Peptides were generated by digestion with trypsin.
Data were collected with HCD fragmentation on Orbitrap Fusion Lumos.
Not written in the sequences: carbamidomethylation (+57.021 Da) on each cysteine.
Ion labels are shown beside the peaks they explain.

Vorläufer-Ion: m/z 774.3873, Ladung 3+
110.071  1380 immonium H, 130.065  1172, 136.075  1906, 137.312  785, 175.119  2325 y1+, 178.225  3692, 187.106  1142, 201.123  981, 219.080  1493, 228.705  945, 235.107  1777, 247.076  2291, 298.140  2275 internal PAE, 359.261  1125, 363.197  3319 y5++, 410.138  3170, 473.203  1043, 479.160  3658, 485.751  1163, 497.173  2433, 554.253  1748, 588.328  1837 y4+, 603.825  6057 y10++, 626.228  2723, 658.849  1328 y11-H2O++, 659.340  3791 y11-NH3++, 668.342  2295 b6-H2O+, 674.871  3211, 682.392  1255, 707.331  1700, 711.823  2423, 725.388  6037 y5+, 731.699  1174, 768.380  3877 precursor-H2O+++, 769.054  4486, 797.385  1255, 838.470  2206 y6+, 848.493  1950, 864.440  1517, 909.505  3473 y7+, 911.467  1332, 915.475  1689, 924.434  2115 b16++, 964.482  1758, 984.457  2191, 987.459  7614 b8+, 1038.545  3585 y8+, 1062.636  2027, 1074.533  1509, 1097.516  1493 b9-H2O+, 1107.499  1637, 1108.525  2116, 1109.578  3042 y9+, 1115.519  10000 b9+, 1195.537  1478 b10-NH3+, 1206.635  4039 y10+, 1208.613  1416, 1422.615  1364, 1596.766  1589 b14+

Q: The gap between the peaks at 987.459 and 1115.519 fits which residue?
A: A gap of 128.060 fits glutamine (Q), residue mass 128.059.

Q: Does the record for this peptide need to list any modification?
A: No, there is none to report.

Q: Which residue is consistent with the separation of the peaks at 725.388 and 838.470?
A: The spacing of 113.082 matches leucine or isoleucine (L/I), whose residue mass is 113.084.

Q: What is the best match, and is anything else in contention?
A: ETARIDWDQPAEAIHNWIR (confidence 99%)

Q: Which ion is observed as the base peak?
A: At m/z 1115.519 the ion is b9+, which denotes the first 9 residues (ETARIDWDQ), charge 1+.

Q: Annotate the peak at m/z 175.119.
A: Identity of m/z 175.119: y1+ - the last residue (R), charge 1+.